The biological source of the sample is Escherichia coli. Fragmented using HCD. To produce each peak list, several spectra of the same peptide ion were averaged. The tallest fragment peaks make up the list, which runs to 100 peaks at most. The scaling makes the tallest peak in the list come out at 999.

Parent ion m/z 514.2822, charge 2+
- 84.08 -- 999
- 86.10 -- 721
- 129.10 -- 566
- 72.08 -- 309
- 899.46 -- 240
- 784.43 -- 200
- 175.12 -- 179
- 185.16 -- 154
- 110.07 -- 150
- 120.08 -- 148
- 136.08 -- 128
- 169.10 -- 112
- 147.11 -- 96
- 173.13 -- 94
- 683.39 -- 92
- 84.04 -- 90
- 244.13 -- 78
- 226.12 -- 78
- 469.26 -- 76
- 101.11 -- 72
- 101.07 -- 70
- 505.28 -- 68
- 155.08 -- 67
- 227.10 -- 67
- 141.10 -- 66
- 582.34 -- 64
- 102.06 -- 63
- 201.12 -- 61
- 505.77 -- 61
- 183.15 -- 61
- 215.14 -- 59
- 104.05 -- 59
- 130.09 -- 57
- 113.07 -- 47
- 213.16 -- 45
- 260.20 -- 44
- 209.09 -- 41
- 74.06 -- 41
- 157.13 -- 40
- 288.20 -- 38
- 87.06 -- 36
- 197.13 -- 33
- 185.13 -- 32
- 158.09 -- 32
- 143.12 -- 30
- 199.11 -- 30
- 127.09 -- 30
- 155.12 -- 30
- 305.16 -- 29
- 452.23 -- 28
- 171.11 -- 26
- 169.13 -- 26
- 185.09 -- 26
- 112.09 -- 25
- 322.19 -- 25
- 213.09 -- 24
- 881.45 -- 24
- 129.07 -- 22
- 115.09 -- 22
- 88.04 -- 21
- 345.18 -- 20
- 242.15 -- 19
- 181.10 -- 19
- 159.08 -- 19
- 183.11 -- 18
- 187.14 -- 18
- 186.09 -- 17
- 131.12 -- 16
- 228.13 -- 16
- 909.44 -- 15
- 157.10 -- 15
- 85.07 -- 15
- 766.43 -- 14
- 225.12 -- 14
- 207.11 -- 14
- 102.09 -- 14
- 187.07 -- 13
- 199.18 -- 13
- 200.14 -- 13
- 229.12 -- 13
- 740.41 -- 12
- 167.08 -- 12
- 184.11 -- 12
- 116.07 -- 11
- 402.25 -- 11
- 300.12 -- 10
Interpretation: KDTTIFFR (very high, 99%)
Formula: C48H74N12O13; Theoretical neutral mass: 1026.5498 Da; Intensity explained: 51%; Bonds covered: 7 of 7; Protein match: Biopolymer transport protein ExbD (exbD, P0ABV2); Location: 98-105; Stretches of unproven order: none
Identified fragments: [(74.06, "immonium T"), (84.08, "immonium K-NH3"), (86.10, "immonium L/I"), (88.04, "immonium D"), (101.11, "a1"), (112.09, "immonium R-NH3"), (120.08, "immonium F"), (158.09, "y1-NH3"), (175.12, "y1"), (226.12, "b2-H2O"), (227.10, "b2-NH3"), (244.13, "b2"), (305.16, "y2-NH3"), (322.19, "y2"), (345.18, "b3"), (452.23, "y3-NH3"), (469.26, "y3"), (505.28, "precursor-H2O++"), (505.77, "precursor-NH3++"), (582.34, "y4"), (683.39, "y5"), (766.43, "y6-H2O"), (784.43, "y6"), (881.45, "y7-H2O"), (899.46, "y7")]